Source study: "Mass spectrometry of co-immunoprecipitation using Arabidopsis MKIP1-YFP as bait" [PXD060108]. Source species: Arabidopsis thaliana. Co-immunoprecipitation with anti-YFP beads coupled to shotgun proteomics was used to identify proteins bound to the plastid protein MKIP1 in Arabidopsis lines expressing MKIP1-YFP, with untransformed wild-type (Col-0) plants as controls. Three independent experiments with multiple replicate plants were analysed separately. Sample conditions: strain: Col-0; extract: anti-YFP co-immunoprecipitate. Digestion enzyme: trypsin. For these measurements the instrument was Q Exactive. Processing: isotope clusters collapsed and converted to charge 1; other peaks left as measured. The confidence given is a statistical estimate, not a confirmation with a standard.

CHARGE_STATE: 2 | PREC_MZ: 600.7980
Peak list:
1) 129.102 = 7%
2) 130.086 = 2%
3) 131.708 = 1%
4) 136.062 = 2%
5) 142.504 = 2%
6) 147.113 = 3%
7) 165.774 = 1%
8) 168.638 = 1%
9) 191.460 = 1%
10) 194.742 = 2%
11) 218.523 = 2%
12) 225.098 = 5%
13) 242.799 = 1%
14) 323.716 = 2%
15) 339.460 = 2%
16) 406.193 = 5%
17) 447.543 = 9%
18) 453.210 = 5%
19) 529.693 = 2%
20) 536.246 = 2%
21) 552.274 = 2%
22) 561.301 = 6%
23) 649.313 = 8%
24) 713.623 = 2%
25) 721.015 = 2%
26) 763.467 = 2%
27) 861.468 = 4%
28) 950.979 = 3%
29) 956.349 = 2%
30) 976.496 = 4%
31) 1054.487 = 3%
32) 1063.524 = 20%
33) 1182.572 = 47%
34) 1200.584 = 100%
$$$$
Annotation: 129.102 [y1-H2O], 130.086 [y1-NH3], 147.113 [y1], 225.098 [b2], 406.193 [y4], 453.210 [b4], 552.274 [b5], 649.313 [y7], 861.468 [y9], 976.496 [y10], 1054.487 [b11], 1063.524 [y11], 1200.584 [parent]
Possible sequences: {"HSDLVATASGDK": "99%"}
Calculated monoisotopic mass: 1199.5782 Da; Bonds covered: 7 of 11; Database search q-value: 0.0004; Measured neutral mass: 1199.581 Da; Residues whose order the peaks leave open: A6-A8, S9-D11